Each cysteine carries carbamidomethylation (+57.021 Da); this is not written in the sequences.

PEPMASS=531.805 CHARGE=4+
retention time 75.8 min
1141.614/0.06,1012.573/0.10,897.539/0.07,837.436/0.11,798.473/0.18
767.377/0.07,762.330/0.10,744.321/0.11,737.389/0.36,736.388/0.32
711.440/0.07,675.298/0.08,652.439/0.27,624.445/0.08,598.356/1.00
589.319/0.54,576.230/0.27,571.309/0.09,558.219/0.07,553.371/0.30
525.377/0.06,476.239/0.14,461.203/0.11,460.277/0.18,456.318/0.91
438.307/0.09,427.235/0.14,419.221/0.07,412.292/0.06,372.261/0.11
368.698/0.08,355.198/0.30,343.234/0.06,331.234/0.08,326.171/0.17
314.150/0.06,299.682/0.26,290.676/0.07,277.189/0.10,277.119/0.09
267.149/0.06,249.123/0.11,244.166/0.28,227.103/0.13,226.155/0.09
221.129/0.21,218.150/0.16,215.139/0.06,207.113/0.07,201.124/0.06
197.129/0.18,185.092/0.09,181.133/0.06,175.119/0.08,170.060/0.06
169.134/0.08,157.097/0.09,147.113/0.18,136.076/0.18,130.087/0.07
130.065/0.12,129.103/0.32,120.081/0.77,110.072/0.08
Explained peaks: {"147.11": "y1 +K", "244.17": "y2 +P", "372.26": "y3 +K", "598.36": "y5 +PE", "299.68": "y5^2+", "711.44": "y6 +I", "798.47": "y7 +S", "897.54": "y8 +V", "1012.57": "y9 +D", "1141.61": "y10 +E", "571.31": "y10^2+", "343.23": "b3 +KTL", "456.32": "b4 +L", "553.37": "b5 +P", "277.19": "b5^2+", "652.44": "b6 +V", "129.10": "y1-H2O", "130.09": "y1-NH3", "226.16": "y2-H2O", "290.68": "y5-H2O^2+", "438.31": "b4-H2O", "525.38": "a5", "624.45": "a6", "157.10": "internal PS-CO", "169.13": "internal PV-CO", "185.09": "internal PS", "197.13": "internal PV", "201.12": "internal SI", "215.14": "internal TL", "227.10": "internal PE", "249.12": "internal FE-CO", "277.12": "internal FE", "355.20": "internal PEK", "461.20": "internal PSFE", "576.23": "internal PSFED", "675.30": "internal PSFEDV", "120.08": "imm F"}
Possible sequences:
1) KTLLPVPSFEDVSIPEKPK 0.99
Modifications: none | Elemental formula: C99H162N22O29 | Monoisotopic mass: 2123.1878 Da | Backbone bonds with an ion: 13 of 18 | Protein: Large ribosomal subunit protein uL16m (MRPL16, Q9NX20) | Order taken from the database: K1-L3, P7-F9, P15-E16

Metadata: The biological material was derived from Homo sapiens. The sample: material: bladder tissue; method: LC-MS/MS, Q Exactive HF. Fragment ions were generated by HCD.